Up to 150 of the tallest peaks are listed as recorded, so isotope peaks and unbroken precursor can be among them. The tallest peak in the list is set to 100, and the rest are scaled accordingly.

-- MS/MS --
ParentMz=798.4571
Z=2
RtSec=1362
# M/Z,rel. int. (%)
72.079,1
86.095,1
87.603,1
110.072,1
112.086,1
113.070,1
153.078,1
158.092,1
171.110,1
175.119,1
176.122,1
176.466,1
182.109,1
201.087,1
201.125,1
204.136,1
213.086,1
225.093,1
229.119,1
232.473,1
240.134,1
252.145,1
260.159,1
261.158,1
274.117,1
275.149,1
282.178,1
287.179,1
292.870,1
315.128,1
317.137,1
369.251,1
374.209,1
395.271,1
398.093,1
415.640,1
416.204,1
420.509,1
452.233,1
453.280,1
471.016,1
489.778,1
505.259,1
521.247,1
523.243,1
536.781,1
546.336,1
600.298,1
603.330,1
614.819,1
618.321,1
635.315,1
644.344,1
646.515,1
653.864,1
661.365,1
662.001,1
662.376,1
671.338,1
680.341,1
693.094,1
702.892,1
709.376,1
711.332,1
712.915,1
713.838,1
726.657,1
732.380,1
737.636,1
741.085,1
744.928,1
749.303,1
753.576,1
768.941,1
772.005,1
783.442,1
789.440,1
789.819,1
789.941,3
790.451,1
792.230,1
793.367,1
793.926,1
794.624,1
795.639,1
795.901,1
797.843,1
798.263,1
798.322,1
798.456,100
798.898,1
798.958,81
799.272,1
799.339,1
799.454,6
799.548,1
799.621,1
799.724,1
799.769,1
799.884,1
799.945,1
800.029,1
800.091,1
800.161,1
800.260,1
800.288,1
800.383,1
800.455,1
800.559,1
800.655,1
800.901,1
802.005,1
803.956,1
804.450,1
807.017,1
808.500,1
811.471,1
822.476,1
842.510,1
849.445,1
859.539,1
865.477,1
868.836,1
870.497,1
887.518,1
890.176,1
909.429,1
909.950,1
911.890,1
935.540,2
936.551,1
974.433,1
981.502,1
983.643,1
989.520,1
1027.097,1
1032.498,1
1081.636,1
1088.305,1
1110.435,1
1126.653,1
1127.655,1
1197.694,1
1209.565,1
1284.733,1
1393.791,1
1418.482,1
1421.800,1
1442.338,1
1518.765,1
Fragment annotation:
86.095: imm. L/I
110.072: imm. H
112.086: imm. R-NH3
158.092: y(1)-NH3
175.119: y(1)
240.134: internal-PAA
452.233: y(4)-H2O
546.336: b(4)
644.344: b(5)-NH3
661.365: b(5)
702.892: b(13)-NH3++
709.376: y(7)
789.440: precursor-H2O++
789.941: precursor-NH3++
798.456: precursor++
798.958: precursor++ M+1
799.454: precursor++ M+2
804.450: y(8)-H2O
859.539: a(7)
870.497: b(7)-NH3
887.518: b(7)
935.540: y(9)
936.551: y(9) M+1
1126.653: b(10)
1127.655: b(10) M+1
1197.694: b(11)
1284.733: b(12)
1393.791: a(13)
1421.800: b(13)
Top candidate: RYLLDLLPAAASHR [near certain, 99%]
Modifications: none | Elemental formula: C72H118N22O19 | Mass error: +3.3 ppm | Explained intensity: 80% | Bond coverage: 7 of 13 | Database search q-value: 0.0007 | Observed mass: 1594.900 Da | Order taken from the database: R1-L4, P8-A10

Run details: Enzyme: trypsin. Fragmentation method: CID.